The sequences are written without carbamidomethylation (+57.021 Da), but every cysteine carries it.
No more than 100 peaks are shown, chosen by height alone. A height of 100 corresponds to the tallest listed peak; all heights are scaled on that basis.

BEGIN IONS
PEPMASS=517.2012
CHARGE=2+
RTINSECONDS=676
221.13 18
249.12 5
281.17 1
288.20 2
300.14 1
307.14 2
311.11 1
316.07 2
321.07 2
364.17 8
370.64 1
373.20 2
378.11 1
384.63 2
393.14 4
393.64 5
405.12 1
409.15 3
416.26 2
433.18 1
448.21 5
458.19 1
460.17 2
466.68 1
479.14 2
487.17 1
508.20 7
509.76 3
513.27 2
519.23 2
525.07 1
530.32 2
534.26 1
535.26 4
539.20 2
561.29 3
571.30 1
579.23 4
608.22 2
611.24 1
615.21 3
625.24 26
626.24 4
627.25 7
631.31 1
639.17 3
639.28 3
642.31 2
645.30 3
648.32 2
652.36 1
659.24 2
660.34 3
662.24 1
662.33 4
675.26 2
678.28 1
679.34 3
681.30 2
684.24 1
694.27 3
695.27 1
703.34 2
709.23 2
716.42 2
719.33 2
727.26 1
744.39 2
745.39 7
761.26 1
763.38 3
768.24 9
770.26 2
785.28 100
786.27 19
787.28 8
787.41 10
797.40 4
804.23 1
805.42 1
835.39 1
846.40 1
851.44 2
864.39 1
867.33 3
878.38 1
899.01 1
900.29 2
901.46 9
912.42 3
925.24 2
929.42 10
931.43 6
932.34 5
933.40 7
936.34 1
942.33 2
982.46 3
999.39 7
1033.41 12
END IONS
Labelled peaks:
ion	m/z
y3	364.17
y5	625.24
y6	785.28
y6^2	393.14
y7	932.34
y7^2	466.68
b2	249.12
b3	409.15
b6	727.26
y5-NH3	608.22
y6-NH3	768.24
y6-NH3^2	384.63
a2	221.13
p-H2O^2	508.20
CCTG internal	479.14
y5 M+1	626.24
y6 M+1	786.27
y6 M+2	787.28
First choice: TFCCTGCK - near certain
PTMs: only the fixed ones; Calculated mass: 1032.3827 Da; Mass error: +5.0 ppm; Cleavages seen: 5 of 7; From protein: Cu+-exporting ATPase (SAMN05444388_105279, A0A1M5P983); Location: 25-32

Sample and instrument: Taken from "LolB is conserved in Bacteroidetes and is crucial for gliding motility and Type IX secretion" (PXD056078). Sample species: Flavobacterium johnsoniae. The enzyme used for digestion was trypsin. Data acquired on timsTOF Pro.